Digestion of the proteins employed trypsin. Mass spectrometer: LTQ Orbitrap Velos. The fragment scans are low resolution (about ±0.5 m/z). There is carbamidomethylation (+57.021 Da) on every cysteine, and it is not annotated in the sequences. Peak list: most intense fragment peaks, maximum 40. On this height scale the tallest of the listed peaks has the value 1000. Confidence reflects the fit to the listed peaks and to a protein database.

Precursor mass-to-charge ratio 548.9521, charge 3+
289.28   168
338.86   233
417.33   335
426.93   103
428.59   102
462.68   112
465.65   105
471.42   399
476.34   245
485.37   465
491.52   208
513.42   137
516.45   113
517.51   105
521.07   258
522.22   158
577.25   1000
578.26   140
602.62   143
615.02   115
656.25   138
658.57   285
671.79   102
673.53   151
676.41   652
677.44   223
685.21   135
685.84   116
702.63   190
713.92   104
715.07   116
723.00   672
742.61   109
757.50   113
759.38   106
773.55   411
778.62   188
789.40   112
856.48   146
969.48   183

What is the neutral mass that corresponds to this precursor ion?
It comes to 1643.834 Da, via (m/z − 1.00728) × 3.

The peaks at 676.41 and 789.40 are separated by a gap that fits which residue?
The peaks are 112.99 apart, matching leucine or isoleucine (L/I) with residue mass 113.08.

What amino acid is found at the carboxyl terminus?
Arginine [R].

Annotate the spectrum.
577.25 y5, 723.00 y13 2+, 676.41 y6, 485.37 b9 2+, 773.55 y14 2+, 417.33 y4, 658.57 y12 2+, 338.86 y6 2+, 677.44 y6 isotope, 969.48 b9, 289.28 y5 2+, 856.48 b8, 578.26 y5 isotope, 615.02 b11 2+, 757.50 b7, 789.40 y7, 671.79 b12 2+

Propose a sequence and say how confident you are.
VTEGRVDVLVCNAGR
P(correct): 0.99

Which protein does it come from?
Hydroxysteroid 17-beta dehydrogenase 1 (HSD17B1, G3MXL9), residues 80 to 94; the same sequence is also encoded elsewhere (other genes: 2).